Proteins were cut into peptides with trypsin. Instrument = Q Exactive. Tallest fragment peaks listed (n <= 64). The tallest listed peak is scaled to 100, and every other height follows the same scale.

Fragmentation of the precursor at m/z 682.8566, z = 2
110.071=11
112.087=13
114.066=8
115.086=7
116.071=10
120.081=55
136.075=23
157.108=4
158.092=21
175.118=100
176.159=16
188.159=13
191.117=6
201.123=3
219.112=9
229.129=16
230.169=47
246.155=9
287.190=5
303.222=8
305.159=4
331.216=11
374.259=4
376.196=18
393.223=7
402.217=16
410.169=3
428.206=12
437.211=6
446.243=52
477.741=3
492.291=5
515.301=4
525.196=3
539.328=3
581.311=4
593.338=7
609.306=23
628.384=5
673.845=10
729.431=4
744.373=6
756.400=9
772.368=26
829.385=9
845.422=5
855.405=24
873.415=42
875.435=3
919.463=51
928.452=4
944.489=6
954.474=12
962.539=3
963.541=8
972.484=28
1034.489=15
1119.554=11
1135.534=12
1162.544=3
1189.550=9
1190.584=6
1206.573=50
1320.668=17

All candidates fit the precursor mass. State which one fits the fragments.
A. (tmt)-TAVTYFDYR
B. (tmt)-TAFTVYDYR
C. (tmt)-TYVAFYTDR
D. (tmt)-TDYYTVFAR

The peptide is (tmt)-TDYYTVFAR (D). How many b and y ions does each candidate match? 4 for A, 4 for B, 6 for C and 16 for D.

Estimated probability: 0.99
Ion assignments:
112.09: imm R-NH3
120.08: imm F
136.08: imm Y
157.11: y1-H2O
158.09: y1-NH3
175.12: y1
191.12: int(FA-CO)
201.12: int(TV)
219.11: int(FA)
229.13: y2-NH3
230.17: cleaved tag
246.16: y2
303.22: a1
331.22: b1
376.20: y3-NH3
393.22: y3
446.24: b2
492.29: y4
581.31: a3
593.34: y5
609.31: b3
673.85: precursor-H2O 2+
744.37: a4
756.40: y6
772.37: b4
845.42: a5
855.41: b5-H2O
873.42: b5
919.46: y7
944.49: a6
954.47: b6-H2O
972.48: b6
1034.49: y8
1119.55: b7
1190.58: b8